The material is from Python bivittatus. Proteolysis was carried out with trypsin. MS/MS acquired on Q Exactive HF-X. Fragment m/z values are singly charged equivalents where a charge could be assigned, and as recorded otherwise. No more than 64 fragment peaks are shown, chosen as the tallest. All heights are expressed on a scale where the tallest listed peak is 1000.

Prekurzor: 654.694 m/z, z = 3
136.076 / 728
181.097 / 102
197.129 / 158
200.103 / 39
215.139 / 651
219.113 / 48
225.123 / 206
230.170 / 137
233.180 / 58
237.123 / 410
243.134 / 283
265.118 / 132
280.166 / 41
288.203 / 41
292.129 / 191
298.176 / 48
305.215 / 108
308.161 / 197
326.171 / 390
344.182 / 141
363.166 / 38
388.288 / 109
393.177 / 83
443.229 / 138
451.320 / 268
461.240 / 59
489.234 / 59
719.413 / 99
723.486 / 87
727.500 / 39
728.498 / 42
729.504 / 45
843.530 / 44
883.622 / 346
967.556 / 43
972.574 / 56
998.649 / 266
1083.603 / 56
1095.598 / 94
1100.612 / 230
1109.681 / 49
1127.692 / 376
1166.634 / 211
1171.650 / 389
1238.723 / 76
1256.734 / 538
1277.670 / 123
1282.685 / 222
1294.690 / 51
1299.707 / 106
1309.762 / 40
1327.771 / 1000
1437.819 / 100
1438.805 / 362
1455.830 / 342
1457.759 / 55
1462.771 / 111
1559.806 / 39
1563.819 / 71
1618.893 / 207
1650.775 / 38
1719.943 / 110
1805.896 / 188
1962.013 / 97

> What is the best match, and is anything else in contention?
ELTYQAEEDK[+304.2071]K[+304.2071] - confident

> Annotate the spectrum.
136.076 imm(Y); 200.103 int. QA; 215.139 a2; 225.123 b2-H2O; 237.123 int. TY-CO; 243.134 b2; 265.118 int. TY; 292.129 int. YQ; 305.215 cleaved tag; 326.171 b3-H2O; 344.182 b3; 363.166 int. YQA; 393.177 int. TYQ; 451.320 y1; 489.234 b4-H2O; 719.413 y7-H2O++; 883.622 y2; 998.649 y3; 1109.681 y4-H2O; 1127.692 y4; 1238.723 y5-H2O; 1256.734 y5; 1309.762 y6-H2O; 1327.771 y6; 1437.819 y7-H2O; 1438.805 y7-NH3; 1455.830 y7; 1618.893 y8; 1719.943 y9

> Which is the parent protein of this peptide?
Myosin heavy chain, cardiac muscle isoform isoform X3 (LOC103050634, A0A9F2QWV4), residues 1939 to 1949.

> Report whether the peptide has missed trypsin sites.
Number missed: 1, directly after K10.